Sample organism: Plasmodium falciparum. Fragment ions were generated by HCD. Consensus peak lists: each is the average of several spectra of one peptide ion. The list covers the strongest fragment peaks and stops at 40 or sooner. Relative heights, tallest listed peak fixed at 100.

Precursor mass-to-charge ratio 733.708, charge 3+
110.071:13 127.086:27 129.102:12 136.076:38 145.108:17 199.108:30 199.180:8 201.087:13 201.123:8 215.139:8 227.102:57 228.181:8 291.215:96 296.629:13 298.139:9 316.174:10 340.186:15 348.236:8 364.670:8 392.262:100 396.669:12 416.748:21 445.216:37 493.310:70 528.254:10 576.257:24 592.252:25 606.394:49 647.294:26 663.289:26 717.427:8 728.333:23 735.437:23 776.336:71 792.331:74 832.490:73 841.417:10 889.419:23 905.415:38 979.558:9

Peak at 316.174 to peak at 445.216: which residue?
gap=129.042; residue=glutamate (E); residue mass=129.043

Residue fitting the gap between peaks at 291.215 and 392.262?
Gap 101.047: threonine (T), residue mass 101.048.

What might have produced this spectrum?
[iTRAQ4plex]-GNEM[Oxidation]AEILSDFPELTTK[iTRAQ4plex] (prob. 0.99)

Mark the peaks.
145.108: intact tag
199.108: internal PE-CO
201.087: internal AE
201.123: internal LS
215.139: internal LT
227.102: internal PE
291.215: y(1)
316.174: b(2)
340.186: internal PEL
392.262: y(2)
416.748: y(6)++
445.216: b(3)
493.310: y(3)
528.254: b(4)-CH4SO
592.252: b(4)
606.394: y(4)
663.289: b(5)
717.427: y(5)-H2O
728.333: b(6)-CH4SO
735.437: y(5)
792.331: b(6)
832.490: y(6)
841.417: b(7)-CH4SO
905.415: b(7)
979.558: y(7)

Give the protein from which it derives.
V-type proton ATPase catalytic subunit A (vapA, Q76NM6), residues 275 to 291.

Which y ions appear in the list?
y1, y2, y3, y4, y5, y6 and y7.